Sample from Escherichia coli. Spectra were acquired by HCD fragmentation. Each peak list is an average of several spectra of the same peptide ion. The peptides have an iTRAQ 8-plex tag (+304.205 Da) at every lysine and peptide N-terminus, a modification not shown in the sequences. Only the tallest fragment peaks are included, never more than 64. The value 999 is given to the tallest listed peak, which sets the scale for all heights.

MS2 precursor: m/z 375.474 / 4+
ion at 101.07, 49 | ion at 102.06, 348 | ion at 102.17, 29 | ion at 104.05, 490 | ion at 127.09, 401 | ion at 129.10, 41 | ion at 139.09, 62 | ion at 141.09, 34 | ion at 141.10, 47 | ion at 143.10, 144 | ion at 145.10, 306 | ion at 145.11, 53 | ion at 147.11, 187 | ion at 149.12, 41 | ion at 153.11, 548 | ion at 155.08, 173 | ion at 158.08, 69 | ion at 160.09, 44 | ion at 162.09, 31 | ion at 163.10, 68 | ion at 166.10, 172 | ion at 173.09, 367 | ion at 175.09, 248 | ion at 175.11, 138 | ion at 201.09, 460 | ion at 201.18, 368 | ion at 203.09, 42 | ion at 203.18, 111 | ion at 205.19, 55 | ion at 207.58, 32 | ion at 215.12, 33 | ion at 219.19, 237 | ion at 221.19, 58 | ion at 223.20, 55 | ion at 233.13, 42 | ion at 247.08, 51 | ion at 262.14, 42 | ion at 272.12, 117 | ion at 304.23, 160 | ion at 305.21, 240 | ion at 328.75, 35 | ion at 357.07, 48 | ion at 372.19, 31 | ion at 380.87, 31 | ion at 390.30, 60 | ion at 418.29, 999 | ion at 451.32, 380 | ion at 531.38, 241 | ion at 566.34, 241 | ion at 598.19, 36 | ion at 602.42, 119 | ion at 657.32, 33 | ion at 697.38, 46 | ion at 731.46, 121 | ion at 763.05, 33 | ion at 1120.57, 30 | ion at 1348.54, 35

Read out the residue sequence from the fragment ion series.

Precursor: m/z 375.474; charge: 4+; neutral mass: 1497.867 Da.

y ions in order from the C-terminus, measured from water plus a proton (19.018):
y1 451.32: +432.30 = K(+304.21)
y2 566.34: +115.02 = D
y3 697.38: +131.04 = M
The whole peptide (MH+) lies 801.49 above the last y ion, matching residues left unassigned

The b series is read from the N-terminus and starts from a proton (1.007):
b1 418.29: +417.28 = L/I with the terminal +304.21
b2 531.38: +113.09 = L/I
b3 602.42: +71.04 = A
b4 731.46: +129.04 = E

Given the precursor mass, the b ion at 731.46 and the y ion at 697.38 break bonds that are 71.04 apart: A

LIAEAMDK, calculated mass 1497.869 Da, is the peptide that was matched. Caveat: nothing in these steps tells L from I.

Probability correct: 99%
Ion assignments: 451.32: y1 | 566.34: y2 | 697.38: y3 | 418.29: b1 | 531.38: b2 | 602.42: b3 | 731.46: b4 | 390.30: a1 | 272.12: AEA internal | 102.06: immonium E | 104.05: immonium M | 305.21: whole tag